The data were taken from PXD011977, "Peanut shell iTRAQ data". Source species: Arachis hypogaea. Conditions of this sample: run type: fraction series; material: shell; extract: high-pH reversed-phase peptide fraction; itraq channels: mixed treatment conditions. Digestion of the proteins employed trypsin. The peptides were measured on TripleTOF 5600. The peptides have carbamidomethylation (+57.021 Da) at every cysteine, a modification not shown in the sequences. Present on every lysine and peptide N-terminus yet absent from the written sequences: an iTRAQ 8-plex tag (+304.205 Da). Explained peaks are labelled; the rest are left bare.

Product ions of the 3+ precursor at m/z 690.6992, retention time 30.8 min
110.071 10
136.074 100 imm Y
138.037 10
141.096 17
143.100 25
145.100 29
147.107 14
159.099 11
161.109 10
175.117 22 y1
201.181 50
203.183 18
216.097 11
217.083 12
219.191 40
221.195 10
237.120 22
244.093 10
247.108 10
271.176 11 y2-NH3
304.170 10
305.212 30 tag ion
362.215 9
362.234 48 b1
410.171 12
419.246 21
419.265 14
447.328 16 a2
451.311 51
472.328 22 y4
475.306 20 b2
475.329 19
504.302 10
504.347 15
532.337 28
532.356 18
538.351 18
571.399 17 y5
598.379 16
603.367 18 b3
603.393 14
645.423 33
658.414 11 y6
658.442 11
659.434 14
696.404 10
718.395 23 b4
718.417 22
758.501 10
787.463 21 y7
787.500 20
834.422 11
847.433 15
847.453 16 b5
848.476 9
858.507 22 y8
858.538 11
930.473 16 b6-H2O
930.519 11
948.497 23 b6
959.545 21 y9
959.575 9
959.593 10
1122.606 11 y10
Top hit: GLQDETYTAESVALIR
Confidence: near certain, 99%
Chemical formula: C83[13C]7H148N23[15N]O31
Precursor mass error: -9.2 ppm
Matched intensity: 38%
Precursor neutral mass: 2069.076 Da